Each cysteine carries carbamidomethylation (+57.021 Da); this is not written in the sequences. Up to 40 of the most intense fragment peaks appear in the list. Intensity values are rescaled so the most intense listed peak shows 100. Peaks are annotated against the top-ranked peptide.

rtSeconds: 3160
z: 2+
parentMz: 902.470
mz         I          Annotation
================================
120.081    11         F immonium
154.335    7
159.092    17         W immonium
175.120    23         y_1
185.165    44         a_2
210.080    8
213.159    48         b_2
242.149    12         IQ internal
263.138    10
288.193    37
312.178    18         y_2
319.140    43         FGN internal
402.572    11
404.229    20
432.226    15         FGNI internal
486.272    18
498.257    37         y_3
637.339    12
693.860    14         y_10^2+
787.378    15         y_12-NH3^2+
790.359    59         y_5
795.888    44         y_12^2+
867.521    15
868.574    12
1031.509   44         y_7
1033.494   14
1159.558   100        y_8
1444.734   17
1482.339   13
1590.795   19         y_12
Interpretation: IVFGNIQQIYEWHR as its M+1 isotope (fairly confident)
Formula: C85H123N23O21
Matched intensity: 74%
From protein: Rho guanine nucleotide exchange factor 25 (ARHGEF25, Q86VW2)
Protein positions: 205-218
Observed mass: 1802.925 Da (M+1 peak)

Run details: The sample derives from Homo sapiens. Proteolysis was carried out with trypsin. For these spectra the fragmentation method was HCD.